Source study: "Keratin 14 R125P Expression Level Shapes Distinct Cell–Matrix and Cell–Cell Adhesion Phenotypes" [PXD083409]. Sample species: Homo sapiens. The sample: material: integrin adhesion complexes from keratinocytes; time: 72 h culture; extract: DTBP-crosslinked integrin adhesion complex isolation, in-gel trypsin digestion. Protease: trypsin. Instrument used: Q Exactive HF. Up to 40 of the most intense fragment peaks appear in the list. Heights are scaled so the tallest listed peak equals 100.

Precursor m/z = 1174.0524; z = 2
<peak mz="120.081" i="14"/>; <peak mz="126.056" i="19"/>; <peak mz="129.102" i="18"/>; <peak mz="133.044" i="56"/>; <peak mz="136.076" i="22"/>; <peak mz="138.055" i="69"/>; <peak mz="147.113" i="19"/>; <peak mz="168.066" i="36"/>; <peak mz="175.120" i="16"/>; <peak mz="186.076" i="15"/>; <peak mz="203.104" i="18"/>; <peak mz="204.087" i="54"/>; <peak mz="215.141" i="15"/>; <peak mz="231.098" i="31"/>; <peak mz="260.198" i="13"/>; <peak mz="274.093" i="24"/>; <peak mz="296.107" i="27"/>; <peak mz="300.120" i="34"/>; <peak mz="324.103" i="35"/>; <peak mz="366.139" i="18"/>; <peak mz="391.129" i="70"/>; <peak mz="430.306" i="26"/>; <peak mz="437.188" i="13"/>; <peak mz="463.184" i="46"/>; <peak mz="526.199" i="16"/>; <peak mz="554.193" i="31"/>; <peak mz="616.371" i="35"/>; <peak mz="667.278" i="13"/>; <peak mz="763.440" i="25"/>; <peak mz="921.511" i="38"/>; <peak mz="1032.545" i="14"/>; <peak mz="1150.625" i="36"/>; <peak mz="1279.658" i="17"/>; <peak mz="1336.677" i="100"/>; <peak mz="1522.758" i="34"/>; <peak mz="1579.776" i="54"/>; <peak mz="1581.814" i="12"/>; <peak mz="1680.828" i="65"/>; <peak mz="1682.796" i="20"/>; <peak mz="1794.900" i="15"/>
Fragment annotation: 120.081 [immonium F]; 129.102 [y_1-H2O]; 133.044 [immonium C(cam)]; 136.076 [immonium Y]; 147.113 [y_1]; 203.104 [a_2]; 215.141 [internal IT]; 231.098 [b_2]; 260.198 [y_2]; 296.107 [internal C[Carbamidomethyl]Y-CO]; 324.103 [internal C[Carbamidomethyl]Y]; 391.129 [b_3]; 430.306 [y_4]; 437.188 [internal C[Carbamidomethyl]YI]; 526.199 [a_4]; 554.193 [b_4]; 616.371 [y_6]; 667.278 [b_5]; 763.440 [y_7]; 921.511 [y_9]; 1032.545 [y_10-NH3]; 1150.625 [y_11]; 1279.658 [y_12]; 1336.677 [y_13]; 1522.758 [y_14]; 1579.776 [y_15]; 1680.828 [y_16]
Assignment: TEC[Carbamidomethyl]YITGWGETQGTFGT[Formyl]GLLK (prob. 0.90)
Calculated mass: 2346.0838 Da
Intensity explained: 69%
From protein: Apolipoprotein(a) (LPA, P08519)
Position in protein: 1936-1956
Taxon: Homo sapiens
Neutral mass: 2346.090 Da
Order not shown by the fragments: T1-E2, T11-Q12, G13-T14, G16-T17, G18-L19